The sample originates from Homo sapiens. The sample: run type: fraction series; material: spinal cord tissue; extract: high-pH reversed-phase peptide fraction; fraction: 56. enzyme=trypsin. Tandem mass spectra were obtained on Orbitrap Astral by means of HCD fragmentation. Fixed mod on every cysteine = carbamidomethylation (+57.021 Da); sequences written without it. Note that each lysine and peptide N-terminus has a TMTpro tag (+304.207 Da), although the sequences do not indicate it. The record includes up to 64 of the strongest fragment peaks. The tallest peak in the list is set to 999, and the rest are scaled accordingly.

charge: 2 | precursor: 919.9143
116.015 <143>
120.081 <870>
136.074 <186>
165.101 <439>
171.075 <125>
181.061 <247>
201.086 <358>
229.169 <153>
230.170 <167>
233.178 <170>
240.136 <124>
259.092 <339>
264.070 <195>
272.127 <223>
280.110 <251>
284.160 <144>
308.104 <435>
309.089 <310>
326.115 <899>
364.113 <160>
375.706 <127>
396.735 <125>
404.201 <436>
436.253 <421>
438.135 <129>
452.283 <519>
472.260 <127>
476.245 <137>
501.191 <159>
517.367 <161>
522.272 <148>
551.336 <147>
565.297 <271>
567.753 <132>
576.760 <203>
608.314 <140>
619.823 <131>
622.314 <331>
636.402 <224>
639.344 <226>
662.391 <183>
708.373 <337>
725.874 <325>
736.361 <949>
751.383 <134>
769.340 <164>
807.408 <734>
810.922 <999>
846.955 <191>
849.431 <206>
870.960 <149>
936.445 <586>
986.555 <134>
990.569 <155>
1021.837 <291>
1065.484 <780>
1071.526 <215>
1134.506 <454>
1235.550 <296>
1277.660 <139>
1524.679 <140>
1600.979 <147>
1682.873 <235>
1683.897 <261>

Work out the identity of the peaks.
y2 +CF (326.115); b1 +M (436.253); b2 +E (565.297); b3 +G (622.314); b4 +N (736.361); b5 +A (807.408); b6 +E (936.445); b7 +E (1065.484); y2-H2O (308.104); b8-H2O (1134.506); b9-H2O (1235.550); immonium F (120.081)

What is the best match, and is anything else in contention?
MEGNAEESTLFCF
Estimated confidence: confident

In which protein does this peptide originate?
Clathrin heavy chain 1 (CLTC, Q00610), residues 206 to 218.